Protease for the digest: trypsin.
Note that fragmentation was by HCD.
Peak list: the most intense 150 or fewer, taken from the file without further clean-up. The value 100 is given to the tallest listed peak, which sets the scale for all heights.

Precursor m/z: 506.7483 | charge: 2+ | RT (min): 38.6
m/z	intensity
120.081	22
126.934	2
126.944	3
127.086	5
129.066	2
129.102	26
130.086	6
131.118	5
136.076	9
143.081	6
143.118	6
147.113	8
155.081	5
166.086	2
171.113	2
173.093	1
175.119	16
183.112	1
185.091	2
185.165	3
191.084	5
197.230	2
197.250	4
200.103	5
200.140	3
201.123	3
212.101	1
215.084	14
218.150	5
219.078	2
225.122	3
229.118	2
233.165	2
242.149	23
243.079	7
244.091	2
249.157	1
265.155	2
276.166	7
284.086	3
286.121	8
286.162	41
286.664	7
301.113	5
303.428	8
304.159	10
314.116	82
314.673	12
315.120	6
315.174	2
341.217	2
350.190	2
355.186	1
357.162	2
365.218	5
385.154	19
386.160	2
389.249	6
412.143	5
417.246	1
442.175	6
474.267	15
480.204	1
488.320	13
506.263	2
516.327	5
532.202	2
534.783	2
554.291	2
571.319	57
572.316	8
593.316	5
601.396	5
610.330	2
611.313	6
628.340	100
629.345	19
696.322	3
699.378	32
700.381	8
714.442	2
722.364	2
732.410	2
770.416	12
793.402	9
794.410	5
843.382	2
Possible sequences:
  C[Pyro-carbamidomethyl]VAAGPGLER (confidence 0.75)
Measured neutral mass: 1011.482 Da
Ion assignments: 175.119 = y1 | 304.159 = y2 | 417.246 = y3 | 474.267 = y4 | 571.319 = y5 | 286.162 = y5^2 | 628.340 = y6 | 314.673 = y6^2 | 699.378 = y7 | 350.190 = y7^2 | 770.416 = y8 | 243.079 = b2 | 314.116 = b3 | 385.154 = b4 | 442.175 = b5 | 554.291 = y5-17 | 610.330 = y6-18 | 611.313 = y6-17 | 215.084 = a2 | 286.121 = a3 | 127.086 = int. GP-28 | 129.066 = int. AG | 143.081 = int. AA | 143.118 = int. VA-28 | 155.081 = int. GP | 171.113 = int. VA | 200.103 = int. AAG | 212.101 = int. GPG | 242.149 = int. VAA | 286.664 = y5^2 isotope | 315.120 = b3 isotope | 315.174 = y6^2 isotope | 386.160 = b4 isotope | 629.345 = y6 isotope | 700.381 = y7 isotope